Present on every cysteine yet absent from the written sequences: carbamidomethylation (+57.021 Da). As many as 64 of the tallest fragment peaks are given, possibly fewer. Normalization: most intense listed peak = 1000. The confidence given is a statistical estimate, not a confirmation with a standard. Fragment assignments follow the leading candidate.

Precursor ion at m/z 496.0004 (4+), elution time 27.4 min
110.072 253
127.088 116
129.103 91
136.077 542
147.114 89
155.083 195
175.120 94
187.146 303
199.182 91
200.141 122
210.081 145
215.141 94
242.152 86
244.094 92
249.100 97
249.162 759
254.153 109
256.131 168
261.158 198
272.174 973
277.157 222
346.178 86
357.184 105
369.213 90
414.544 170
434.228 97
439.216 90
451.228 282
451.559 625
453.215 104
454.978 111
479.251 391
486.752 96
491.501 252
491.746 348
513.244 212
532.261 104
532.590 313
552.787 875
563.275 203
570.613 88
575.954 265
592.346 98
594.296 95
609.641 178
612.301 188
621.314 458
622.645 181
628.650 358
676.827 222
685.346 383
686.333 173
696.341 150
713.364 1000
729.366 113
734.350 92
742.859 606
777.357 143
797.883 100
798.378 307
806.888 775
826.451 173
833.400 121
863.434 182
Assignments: 110.072 -> immonium H, 127.088 -> a2, 155.083 -> b2, 175.120 -> y1, 187.146 -> int(TL-CO), 215.141 -> int(TL), 242.152 -> int(LQ), 244.094 -> int(QD), 256.131 -> b3, 272.174 -> y2, 369.213 -> b4, 414.544 -> y10³⁺, 439.216 -> b8²⁺, 479.251 -> y8²⁺, 491.501 -> prec-H2O⁴⁺, 491.746 -> prec-NH3⁴⁺, 552.787 -> y9²⁺, 570.613 -> b15³⁺, 575.954 -> y14³⁺, 594.296 -> b6-H2O, 609.641 -> y15³⁺, 612.301 -> b6, 621.314 -> y10²⁺, 628.650 -> y16³⁺, 676.827 -> y11-NH3²⁺, 685.346 -> y11²⁺, 734.350 -> y12-NH3²⁺, 742.859 -> y12²⁺, 797.883 -> y13-H2O²⁺, 798.378 -> y13-NH3²⁺, 806.888 -> y13²⁺, 863.434 -> y14²⁺
Candidate: PGTLQDQHFSQANREPR - high
Mods: none; Molecular formula: C83H129N29O28; Theoretical neutral mass: 1979.9562 Da; Error: +8.2 ppm; Explained intensity: 56%; Cleavages seen: 11 of 16; Protein's organism: Homo sapiens; Measured neutral mass: 1979.972 Da; Order not shown by the fragments: S10-E15

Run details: The sample was taken from Homo sapiens. Enzymatic digestion was performed using trypsin. Which fragmentation method? HCD.